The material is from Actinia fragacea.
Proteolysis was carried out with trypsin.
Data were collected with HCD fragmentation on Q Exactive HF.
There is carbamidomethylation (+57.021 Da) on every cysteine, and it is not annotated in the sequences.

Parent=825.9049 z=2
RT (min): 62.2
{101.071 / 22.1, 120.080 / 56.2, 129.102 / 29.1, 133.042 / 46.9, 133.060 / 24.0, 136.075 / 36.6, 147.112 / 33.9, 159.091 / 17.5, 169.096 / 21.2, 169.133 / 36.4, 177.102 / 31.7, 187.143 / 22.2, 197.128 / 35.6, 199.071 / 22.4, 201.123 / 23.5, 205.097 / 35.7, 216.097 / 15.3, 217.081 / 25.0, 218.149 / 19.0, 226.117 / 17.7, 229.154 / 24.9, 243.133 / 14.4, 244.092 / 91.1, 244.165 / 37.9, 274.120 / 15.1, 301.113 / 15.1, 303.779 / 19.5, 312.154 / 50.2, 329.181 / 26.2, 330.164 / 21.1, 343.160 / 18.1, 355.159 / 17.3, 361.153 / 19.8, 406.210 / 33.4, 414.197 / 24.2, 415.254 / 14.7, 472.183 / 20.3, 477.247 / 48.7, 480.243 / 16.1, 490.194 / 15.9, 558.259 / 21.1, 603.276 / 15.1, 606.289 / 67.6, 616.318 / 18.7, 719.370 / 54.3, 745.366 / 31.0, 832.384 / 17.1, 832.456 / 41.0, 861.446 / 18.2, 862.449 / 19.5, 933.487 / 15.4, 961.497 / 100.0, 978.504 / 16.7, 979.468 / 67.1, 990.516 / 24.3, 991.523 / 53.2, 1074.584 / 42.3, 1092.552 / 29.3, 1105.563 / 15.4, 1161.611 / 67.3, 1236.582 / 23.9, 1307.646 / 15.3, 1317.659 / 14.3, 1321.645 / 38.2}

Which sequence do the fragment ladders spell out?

From precursor m/z 825.9049 and charge 2+, the neutral mass comes to 1649.795 Da.

y series, read from the C-terminus, starting from water plus a proton (19.018):
y1 147.112: +128.094 = K
y3 406.210: +259.098 = a gap, perhaps C(+57.02) + V, or M + Q
y4 477.247: +71.037 = A
y5 606.289: +129.042 = E
y6 719.370: +113.081 = L/I
y7 832.456: +113.086 = L/I
y8 961.497: +129.041 = E
y9 1074.584: +113.087 = L/I
y10 1161.611: +87.027 = S
y11 1321.645: +160.034 = C(+57.02)
From the final y ion to the full peptide (MH+): 329.16 = a gap (residues unknown)

b ions in order from the N-terminus, measured from a proton (1.007):
b2 217.081: +216.074 = a gap, perhaps D + T, or E + S
b3 330.164: +113.083 = L/I
b4 490.194: +160.030 = C(+57.02)

These singly charged ions give only part of the sequence: (216.074 Da)LCSLELLEA(259.098 Da)K. Read L as L or I.

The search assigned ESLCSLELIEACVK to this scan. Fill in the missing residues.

ES weighs 216.075, for the gap of 216.074.
C(cam)V weighs 259.099, for the gap of 259.098.
The whole peptide comes to 1649.800 Da, against 1649.795 measured.

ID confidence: 99%
Matched peaks: {"y1-18": 129.102, "imm. C(cam)": 133.042, "y1": 147.112, "b2-18": 199.071, "b2": 217.081, "y2-17": 229.154, "b3-18": 312.154, "b3": 330.164, "internal-SLC": 361.153, "y3": 406.210, "b4-18": 472.183, "y4": 477.247, "b4": 490.194, "y5": 606.289, "y6": 719.370, "y7": 832.456, "y8": 961.497, "y9": 1074.584, "y10": 1161.611, "y11": 1321.645}